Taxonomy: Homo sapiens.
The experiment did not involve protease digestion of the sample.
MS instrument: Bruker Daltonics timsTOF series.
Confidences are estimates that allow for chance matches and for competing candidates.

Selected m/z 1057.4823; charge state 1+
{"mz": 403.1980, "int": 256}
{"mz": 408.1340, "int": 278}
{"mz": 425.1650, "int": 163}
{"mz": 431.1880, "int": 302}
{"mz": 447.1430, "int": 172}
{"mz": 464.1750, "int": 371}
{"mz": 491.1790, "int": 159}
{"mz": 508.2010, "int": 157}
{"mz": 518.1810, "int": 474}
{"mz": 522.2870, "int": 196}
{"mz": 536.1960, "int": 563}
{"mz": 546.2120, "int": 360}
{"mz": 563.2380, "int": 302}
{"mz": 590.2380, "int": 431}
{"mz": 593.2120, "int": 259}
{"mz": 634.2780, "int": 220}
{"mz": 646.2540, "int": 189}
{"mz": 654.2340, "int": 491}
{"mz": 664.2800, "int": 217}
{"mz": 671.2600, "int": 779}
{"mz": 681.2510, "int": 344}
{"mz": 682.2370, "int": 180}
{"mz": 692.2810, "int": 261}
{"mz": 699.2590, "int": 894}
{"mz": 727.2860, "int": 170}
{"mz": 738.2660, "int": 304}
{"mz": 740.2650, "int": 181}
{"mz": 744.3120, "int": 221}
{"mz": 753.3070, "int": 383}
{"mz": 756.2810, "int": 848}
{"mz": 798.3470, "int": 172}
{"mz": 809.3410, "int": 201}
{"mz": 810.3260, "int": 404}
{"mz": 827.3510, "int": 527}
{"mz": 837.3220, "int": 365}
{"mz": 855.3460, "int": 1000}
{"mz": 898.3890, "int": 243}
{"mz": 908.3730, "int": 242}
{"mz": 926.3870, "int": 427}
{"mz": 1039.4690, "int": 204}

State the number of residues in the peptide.
A total of 9 residues.

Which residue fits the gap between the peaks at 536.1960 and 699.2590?
A gap of 163.0630 fits tyrosine (Y), residue mass 163.0633.

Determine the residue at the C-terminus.
L/I (leucine or isoleucine).

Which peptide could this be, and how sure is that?
YEDQYGVAL, 99%

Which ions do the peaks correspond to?
m/z 855.3460: b7
m/z 699.2590: b5
m/z 756.2810: b6
m/z 671.2600: a5
m/z 536.1960: b4
m/z 827.3510: a7
m/z 518.1810: b4-H2O
m/z 926.3870: b8
m/z 464.1750: int(DQYG)
m/z 681.2510: b5-H2O
m/z 738.2660: b6-H2O
m/z 408.1340: b3
m/z 898.3890: a8
m/z 908.3730: b8-H2O
m/z 1039.4690: precursor-H2O
m/z 522.2870: y5
m/z 682.2370: b5-NH3
m/z 508.2010: a4

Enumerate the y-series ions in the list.
y5.

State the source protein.
Protein Niban 2 (NIBAN2, Q96TA1), residues 32 to 40.

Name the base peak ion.
m/z 855.3460 represents b7, namely the first 7 residues (YEDQYGV), charge 1+.